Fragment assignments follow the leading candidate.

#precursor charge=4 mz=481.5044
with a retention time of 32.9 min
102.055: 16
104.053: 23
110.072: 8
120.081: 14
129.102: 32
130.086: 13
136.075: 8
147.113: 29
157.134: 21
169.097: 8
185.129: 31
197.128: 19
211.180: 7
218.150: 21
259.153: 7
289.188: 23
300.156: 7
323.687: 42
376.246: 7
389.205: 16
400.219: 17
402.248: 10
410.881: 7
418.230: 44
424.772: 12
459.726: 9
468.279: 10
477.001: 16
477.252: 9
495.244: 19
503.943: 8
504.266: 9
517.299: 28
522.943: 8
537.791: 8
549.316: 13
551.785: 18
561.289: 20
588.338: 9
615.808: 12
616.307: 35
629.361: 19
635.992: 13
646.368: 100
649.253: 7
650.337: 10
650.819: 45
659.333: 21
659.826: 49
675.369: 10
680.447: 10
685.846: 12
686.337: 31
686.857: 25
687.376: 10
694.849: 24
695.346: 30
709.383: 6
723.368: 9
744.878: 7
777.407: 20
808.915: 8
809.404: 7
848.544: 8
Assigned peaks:
m/z 147.113: y1 +K
m/z 218.150: y2 +A
m/z 289.188: y3 +A
m/z 418.230: y4 +E
m/z 517.299: y5 +V
m/z 259.153: y5(2+)
m/z 588.338: y6 +A
m/z 675.369: y7 +S
m/z 629.361: y12(2+)
m/z 503.943: y14(3+) +HD
m/z 522.943: y15(3+) +G
m/z 561.289: y16(3+) +D
m/z 129.102: y1-18
m/z 130.086: y1-17
m/z 400.219: y4-18
m/z 649.253: b6-17
m/z 459.726: b8-17(2+)
m/z 495.244: b9-17(2+)
m/z 551.785: b10-17(2+)
m/z 616.307: b11-17(2+)
m/z 659.333: b12-18(2+)
m/z 659.826: b12-17(2+)
m/z 694.849: b13-18(2+)
m/z 695.346: b13-17(2+)
m/z 744.878: b14-17(2+)
m/z 809.404: b15-17(2+)
m/z 477.001: precursor-18(4+)
m/z 477.252: precursor-17(4+)
m/z 300.156: internal AVE
m/z 102.055: immonium E
m/z 110.072: immonium H
Best hit: QIDGHDIRAIESAVEAAK [99%]
Calculated monoisotopic mass: 1921.9858 Da
Precursor error: +1.4 ppm
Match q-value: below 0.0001
Source protein: Transketolase (Amuc_0530, B2UNZ8)
Protein positions: 226-243
Residues the ladder does not order: Q1-I2, H5-D6, I7-E11
Likely interfering peptide: ALMPFGGLR [z=2] - b2 185.129, y4 402.248, y5 549.316, y6 646.368, y7 777.407

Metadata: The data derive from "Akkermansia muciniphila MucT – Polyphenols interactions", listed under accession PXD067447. Source species: Akkermansia muciniphila ATCC BAA-835. Sample conditions: strain: MucT (ATCC BAA-835); material: cells; medium: basal medium; treatment: vehicle control; time: 12 h. The enzyme used for digestion was trypsin. Mass spectrometer: Orbitrap Exploris 480. Fragmentation method: HCD.